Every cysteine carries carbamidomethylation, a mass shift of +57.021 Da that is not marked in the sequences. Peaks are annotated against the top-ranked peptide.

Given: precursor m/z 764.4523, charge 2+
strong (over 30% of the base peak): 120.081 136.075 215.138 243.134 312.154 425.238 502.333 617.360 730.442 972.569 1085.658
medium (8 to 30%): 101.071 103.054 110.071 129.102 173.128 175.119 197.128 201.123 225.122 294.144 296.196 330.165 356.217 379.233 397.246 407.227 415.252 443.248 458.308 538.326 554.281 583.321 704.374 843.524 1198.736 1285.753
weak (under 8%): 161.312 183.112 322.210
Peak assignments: 175.119 [y1 +R], 502.333 [y4 +TLL], 617.360 [y5 +N(+0.98)], 730.442 [y6 +L], 843.524 [y7 +L], 972.569 [y8 +E], 1085.658 [y9 +L], 1198.736 [y10 +I], 243.134 [b2 +EL], 330.165 [b3 +S], 443.248 [b4 +I], 225.122 [b2-H2O], 312.154 [b3-H2O], 425.238 [b4-H2O], 538.326 [b5-H2O], 215.138 [a2], 415.252 [a4], 173.128 [int(LS-CO)], 183.112 [int(LS-H2O)], 201.123 [int(LS)], 356.217 [int(ILE)]
Sequence: ELSILELLN(+0.98)TLLR, 99%
Modified residues: deamidation on N9 | Chemical formula: C69H122N16O22 | Calculated monoisotopic mass: 1526.8920 Da | Mass error: -1.3 ppm | Bonds covered: 9 of 12 | From protein: Myb-binding protein 1A (Mybbp1a, Q7TPV4) | Species: Mus musculus | Residues whose order the peaks leave open: E1-L2, T10-L12

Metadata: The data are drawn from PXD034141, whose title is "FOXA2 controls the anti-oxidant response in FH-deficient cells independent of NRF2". The sample was obtained from Mus musculus. The sample: strain: Fh1-/- clone 1 cell line; material: cells; genotype: Fh1 knockout; time: 48 hours culture; extract: RIME immunoprecipitation, on-bead tryptic digest. Peptides were generated by digestion with trypsin. Mass spectrometer: Q Exactive HF. Fragmentation method: HCD.